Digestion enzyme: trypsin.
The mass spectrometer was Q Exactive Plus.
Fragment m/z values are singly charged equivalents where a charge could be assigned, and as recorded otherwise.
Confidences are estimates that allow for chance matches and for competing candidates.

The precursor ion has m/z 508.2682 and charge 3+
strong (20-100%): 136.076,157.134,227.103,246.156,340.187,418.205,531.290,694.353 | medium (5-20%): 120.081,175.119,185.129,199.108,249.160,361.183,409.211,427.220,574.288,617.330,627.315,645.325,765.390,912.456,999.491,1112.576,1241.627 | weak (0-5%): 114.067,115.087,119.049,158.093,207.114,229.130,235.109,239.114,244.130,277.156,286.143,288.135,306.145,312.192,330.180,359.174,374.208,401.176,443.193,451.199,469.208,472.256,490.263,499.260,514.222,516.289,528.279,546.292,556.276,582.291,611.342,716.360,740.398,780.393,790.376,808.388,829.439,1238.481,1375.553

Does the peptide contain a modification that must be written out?
No, none.

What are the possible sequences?
ALPELSFAYLGDAR (confident, 99%)

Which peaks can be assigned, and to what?
F immonium 120.081
Y immonium 136.076
a2 157.134
y1-NH3 158.093
y1 175.119
b2 185.129
PE-CO internal 199.108
SF-CO internal 207.114
PE internal 227.103
y2-NH3 229.130
SF internal 235.109
y2 246.156
YL-CO internal 249.160
YL internal 277.156
SFA-H2O internal 288.135
SFA internal 306.145
LPE internal 340.187
y3 361.183
y4-NH3 401.176
y4 418.205
PELS internal 427.220
SFAY internal 469.208
y5 531.290
PELSF internal 574.288
b6 611.342
PELSFA internal 645.325
y6 694.353
b7-H2O 740.398
y7 765.390
b8 829.439
y8 912.456
y9 999.491
y10 1112.576
y11 1241.627